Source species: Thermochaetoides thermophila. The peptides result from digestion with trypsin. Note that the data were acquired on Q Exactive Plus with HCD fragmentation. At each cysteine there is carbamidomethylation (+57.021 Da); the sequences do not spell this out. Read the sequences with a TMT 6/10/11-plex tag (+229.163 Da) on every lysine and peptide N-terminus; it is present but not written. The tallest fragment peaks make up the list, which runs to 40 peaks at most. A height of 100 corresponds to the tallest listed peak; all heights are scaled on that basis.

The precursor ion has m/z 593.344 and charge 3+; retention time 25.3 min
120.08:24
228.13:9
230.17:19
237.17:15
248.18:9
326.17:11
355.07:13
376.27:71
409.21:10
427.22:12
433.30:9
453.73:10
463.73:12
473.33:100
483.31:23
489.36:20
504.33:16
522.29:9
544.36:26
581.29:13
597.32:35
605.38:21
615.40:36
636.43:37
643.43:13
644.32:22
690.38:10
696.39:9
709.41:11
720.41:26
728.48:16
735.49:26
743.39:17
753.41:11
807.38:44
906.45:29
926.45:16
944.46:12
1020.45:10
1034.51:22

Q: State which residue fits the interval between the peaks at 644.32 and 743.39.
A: A residue mass of 99.07, that of valine (V), matches the observed gap of 99.07.

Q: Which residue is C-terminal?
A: K = lysine.

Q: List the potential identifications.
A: ANDNVNSVVFLK (prob. 99%)

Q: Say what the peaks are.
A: 120.08 -> Imm-F, 230.17 -> tag ion, 376.27 -> y1, 489.36 -> y2, 636.43 -> y3, 644.32 -> b4, 735.49 -> y4, 743.39 -> b5, 926.45 -> b7-H2O, 944.46 -> b7

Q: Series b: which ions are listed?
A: b4, b5 and b7.

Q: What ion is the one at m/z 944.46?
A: m/z 944.46 is identified as b7, representing the first 7 residues (ANDNVNS), charge 1+.